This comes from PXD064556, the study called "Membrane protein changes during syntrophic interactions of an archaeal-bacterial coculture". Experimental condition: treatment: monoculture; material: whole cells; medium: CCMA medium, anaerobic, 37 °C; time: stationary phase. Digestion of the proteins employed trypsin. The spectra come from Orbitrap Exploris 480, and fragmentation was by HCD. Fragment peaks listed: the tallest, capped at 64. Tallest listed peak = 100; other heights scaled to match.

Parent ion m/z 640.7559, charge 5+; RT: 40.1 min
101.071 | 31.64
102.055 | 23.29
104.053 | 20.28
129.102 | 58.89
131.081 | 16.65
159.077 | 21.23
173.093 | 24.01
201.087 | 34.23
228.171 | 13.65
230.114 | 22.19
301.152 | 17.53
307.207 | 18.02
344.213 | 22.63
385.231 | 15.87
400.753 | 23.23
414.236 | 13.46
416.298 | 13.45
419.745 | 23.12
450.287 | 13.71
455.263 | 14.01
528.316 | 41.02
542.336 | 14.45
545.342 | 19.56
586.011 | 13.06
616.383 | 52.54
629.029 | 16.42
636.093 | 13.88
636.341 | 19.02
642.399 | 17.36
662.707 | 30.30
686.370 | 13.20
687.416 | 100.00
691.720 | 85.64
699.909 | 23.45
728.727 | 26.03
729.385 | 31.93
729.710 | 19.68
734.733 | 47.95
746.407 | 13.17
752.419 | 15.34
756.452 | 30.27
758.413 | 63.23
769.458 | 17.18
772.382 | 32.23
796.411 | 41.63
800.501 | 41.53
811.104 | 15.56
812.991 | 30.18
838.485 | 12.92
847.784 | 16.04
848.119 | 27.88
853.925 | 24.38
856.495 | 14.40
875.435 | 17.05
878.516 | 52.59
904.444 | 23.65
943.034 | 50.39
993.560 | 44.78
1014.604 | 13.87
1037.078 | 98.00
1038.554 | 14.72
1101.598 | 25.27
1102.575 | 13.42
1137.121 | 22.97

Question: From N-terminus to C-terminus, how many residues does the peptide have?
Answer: 29 residues in total.

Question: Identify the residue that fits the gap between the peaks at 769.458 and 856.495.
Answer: The interval measures 87.037 and matches serine (S), residue mass 87.032.

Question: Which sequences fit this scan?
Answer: VKTQAIQSAAESTEMLLRIDDVIAAEKLR
Chance of being right: 0.99
Runners-up: none in contention

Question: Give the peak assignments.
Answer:
416.298 y3
545.342 y4
616.383 y5
687.416 y6
344.213 y6²⁺
800.501 y7
400.753 y7²⁺
450.287 y8²⁺
1014.604 y9
699.909 y12²⁺
756.452 y13²⁺
812.991 y14²⁺
542.336 y14³⁺
878.516 y15²⁺
586.011 y15³⁺
943.034 y16²⁺
629.029 y16³⁺
993.560 y17²⁺
662.707 y17³⁺
1037.078 y18²⁺
691.720 y18³⁺
1101.598 y19²⁺
734.733 y19³⁺
1137.121 y20²⁺
758.413 y20³⁺
811.104 y22³⁺
228.171 b2
528.316 b5
769.458 b7
385.231 b7²⁺
856.495 b8
729.385 b20³⁺
838.485 b8-H2O
419.745 b8-H2O²⁺
455.263 b9-H2O²⁺
131.081 int(SA-CO)
159.077 int(SA)
173.093 int(AE-CO)
201.087 int(AE)
230.114 int(TQ)
301.152 int(TQA)
414.236 int(TQAI)
101.071 Imm-Q
102.055 Imm-E
104.053 Imm-M

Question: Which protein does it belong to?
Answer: Thermosome subunit (H0S71_04300, A0A7J9S155, Methanococcus maripaludis), residues 494 to 522; number of other genes with the same peptide: 3.